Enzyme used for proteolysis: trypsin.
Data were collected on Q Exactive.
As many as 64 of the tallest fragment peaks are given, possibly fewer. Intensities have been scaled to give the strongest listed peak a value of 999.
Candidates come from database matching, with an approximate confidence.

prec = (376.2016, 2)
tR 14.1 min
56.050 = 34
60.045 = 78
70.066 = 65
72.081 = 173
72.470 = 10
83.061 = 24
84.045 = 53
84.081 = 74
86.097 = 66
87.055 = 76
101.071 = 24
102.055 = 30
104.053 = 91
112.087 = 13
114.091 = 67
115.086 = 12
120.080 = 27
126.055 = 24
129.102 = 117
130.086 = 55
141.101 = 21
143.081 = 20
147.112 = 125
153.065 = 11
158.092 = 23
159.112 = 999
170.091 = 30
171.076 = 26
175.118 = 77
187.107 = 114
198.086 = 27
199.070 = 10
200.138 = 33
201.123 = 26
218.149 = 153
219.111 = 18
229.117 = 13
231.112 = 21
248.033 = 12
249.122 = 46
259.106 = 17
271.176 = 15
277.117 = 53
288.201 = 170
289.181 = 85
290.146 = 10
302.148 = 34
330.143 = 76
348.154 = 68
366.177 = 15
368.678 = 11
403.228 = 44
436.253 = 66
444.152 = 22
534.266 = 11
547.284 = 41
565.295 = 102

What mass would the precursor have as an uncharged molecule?
It is 750.389 Da, since (m/z − 1.00728) × 2 gives that value.

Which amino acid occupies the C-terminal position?
That is lysine (K).

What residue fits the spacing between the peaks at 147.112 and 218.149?
Gap: 71.037 | Match: alanine (A) | Residue mass: 71.037

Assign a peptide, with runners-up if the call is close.
SVEFAAK
P(correct): 0.98
Also possible: none

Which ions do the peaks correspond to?
60.045	a1
72.081	imm. V
84.045	imm. E-H2O
84.081	imm. K-NH3
102.055	imm. E
115.086	AA-CO internal
120.080	imm. F
129.102	y1-H2O
130.086	y1-NH3
143.081	AA internal
147.112	y1
159.112	a2
187.107	b2
200.138	y2-H2O
201.123	y2-NH3
218.149	y2
219.111	FA internal
229.117	VE internal
249.122	EF-CO internal
259.106	EF-H2O internal
271.176	y3-H2O
277.117	EF internal
330.143	EFA-H2O internal
348.154	EFA internal
436.253	y4
547.284	y5-H2O
565.295	y5

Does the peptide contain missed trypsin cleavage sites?
None were missed.

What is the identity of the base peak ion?
It is a2 at m/z 159.112: the first 2 residues (SV), charge 1+, minus CO.